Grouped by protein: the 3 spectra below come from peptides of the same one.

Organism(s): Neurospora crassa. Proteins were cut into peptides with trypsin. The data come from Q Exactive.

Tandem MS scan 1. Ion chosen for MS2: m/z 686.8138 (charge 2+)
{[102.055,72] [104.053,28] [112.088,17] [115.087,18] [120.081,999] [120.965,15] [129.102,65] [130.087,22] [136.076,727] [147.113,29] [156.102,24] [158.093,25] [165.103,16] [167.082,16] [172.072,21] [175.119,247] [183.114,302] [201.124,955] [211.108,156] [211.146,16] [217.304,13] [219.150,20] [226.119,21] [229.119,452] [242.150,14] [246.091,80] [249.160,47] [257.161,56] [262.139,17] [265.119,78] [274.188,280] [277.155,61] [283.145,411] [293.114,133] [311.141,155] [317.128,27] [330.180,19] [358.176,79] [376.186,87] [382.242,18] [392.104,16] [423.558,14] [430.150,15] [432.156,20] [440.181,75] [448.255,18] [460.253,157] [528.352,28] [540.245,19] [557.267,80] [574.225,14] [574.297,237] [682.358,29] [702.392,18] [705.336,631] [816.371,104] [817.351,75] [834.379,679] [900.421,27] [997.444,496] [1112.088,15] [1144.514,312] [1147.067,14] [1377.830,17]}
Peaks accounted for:
175.119	y1
274.188	y2
460.253	y4
574.297	y5
705.336	y6
834.379	y7
997.444	y8
1144.514	y9
229.119	b2
376.186	b3
158.093	y1-NH3
257.161	y2-NH3
557.267	y5-NH3
816.371	y7-H2O
817.351	y7-NH3
211.108	b2-H2O
358.176	b3-H2O
102.055	a1
201.124	a2
172.072	internal NG
246.091	internal MN
265.119	internal YE-CO
283.145	internal FY-CO
293.114	internal YE
311.141	internal FY
432.156	internal EMNG
440.181	internal FYE
104.053	M immonium
112.088	R-NH3 immonium
120.081	F immonium
136.076	Y immonium
Putative peptide: EVFYEMNGEVR (0.99)

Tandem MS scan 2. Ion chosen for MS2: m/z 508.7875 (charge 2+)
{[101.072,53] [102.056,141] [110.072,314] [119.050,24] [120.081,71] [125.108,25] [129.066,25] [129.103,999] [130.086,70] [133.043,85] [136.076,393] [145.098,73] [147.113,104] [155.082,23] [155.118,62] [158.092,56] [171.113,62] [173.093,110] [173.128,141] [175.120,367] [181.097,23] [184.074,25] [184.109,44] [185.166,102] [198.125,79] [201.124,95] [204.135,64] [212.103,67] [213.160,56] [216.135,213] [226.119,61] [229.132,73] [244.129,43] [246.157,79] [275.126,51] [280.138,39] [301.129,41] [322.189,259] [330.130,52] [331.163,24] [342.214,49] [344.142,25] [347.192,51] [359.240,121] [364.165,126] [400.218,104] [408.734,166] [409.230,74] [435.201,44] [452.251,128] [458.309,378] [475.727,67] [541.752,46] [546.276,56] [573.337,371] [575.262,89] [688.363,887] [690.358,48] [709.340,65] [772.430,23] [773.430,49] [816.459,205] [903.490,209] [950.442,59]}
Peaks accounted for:
175.120	y1
246.157	y2
359.240	y3
458.309	y4
573.337	y5
688.363	y6
816.459	y7
408.734	y7(2+)
903.490	y8
452.251	y8(2+)
201.124	b2
280.138	b5(2+)
158.092	y1-NH3
229.132	y2-NH3
342.214	y3-NH3
400.218	y7-NH3(2+)
173.128	a2
185.166	internal VL-CO
198.125	internal SK-H2O
213.160	internal VL
216.135	internal SK
244.129	internal KD
330.130	internal DDV
331.163	internal SKD
Putative peptide: LSKDDVLAR (0.99)

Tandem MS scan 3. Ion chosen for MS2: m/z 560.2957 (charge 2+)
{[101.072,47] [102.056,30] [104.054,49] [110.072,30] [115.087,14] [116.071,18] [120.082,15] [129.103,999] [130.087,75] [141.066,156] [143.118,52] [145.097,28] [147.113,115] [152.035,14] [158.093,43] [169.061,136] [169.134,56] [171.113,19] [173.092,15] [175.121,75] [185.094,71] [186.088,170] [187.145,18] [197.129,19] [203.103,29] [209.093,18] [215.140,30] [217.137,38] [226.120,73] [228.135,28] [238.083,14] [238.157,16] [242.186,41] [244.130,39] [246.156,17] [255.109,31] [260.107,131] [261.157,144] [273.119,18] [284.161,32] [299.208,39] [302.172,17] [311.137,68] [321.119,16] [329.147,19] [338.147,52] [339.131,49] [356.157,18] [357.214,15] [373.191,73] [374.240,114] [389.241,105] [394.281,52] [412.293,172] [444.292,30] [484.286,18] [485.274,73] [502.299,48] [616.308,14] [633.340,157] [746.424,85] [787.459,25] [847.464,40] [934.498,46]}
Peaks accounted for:
147.113	y1
261.157	y2
374.240	y3
502.299	y4
633.340	y5
746.424	y6
847.464	y7
934.498	y8
186.088	b2
273.119	b3
129.103	y1-H2O
130.087	y1-NH3
244.130	y2-NH3
357.214	y3-NH3
484.286	y4-H2O
485.274	y4-NH3
616.308	y5-NH3
169.061	b2-NH3
255.109	b3-H2O
356.157	b4-H2O
158.093	a2
284.161	internal STI-H2O
302.172	internal STI
373.191	internal IMQ
101.072	Q immonium
104.054	M immonium
Putative peptide: ANSTIMQLNK (0.99)

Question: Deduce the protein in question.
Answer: Pyruvate carboxylase (suc, Q7SHV6).

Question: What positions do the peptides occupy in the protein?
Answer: ANSTIMQLNK (31-40), LSKDDVLAR (935-943), EVFYEMNGEVR (1084-1094).

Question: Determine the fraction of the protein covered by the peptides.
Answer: Coverage by residue: 30 of 1192 (3%).